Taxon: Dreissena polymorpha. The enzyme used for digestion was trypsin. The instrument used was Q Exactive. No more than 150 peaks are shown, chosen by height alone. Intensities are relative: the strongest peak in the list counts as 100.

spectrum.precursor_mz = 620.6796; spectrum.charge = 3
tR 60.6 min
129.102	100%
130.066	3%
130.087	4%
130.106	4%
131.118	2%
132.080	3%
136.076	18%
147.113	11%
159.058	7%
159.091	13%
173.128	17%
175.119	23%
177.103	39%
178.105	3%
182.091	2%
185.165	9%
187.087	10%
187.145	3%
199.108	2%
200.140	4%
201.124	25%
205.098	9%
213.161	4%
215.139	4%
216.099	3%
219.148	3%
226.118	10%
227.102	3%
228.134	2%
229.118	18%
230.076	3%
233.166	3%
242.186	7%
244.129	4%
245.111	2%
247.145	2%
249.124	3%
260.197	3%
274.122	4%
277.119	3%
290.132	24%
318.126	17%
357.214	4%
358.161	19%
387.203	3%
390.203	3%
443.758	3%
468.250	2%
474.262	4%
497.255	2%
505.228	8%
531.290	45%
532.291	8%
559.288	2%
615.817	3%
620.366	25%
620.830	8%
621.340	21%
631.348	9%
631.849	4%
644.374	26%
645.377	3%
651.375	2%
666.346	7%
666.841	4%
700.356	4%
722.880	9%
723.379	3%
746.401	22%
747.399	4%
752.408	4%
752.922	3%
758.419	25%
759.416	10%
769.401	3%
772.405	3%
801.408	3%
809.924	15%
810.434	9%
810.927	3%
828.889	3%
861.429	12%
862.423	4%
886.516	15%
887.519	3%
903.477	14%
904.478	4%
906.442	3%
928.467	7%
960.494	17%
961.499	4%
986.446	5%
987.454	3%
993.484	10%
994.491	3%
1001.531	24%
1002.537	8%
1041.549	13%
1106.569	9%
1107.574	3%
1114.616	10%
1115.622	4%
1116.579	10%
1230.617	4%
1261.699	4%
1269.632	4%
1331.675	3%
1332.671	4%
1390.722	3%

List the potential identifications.
LKDLEFIDKNIGGLER
How sure: 99%
Other possibilities: none in contention

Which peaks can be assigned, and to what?
175.12 y1, 228.13 internal-IGG, 242.19 b2, 357.21 b3, 358.16 internal-DLE, 390.20 internal-LEF, 443.76 y8++, 474.26 y4, 505.23 internal-DLEF, 531.29 y5, 532.29 y5 M+1, 631.35 y11++, 631.85 y11++ M+1, 644.37 y6, 645.38 y6 M+1, 746.40 b6, 747.40 b6 M+1, 752.41 y13++, 758.42 y7, 759.42 y7 M+1, 801.41 y14-NH3++, 809.92 y14++, 886.52 y8, 887.52 y8 M+1, 1001.53 y9, 1002.54 y9 M+1, 1114.62 y10, 1115.62 y10 M+1, 1261.70 y11, 1390.72 y12
Probably mixed in: MWVLTNGVVDSRPC[Carbamidomethyl]VK, 3+, precursor 620.99. Ions: 147.11 y1, 318.13 b2, 861.43 y7, 960.49 y8, 1116.58 y10, 1230.62 y11, 1331.68 y12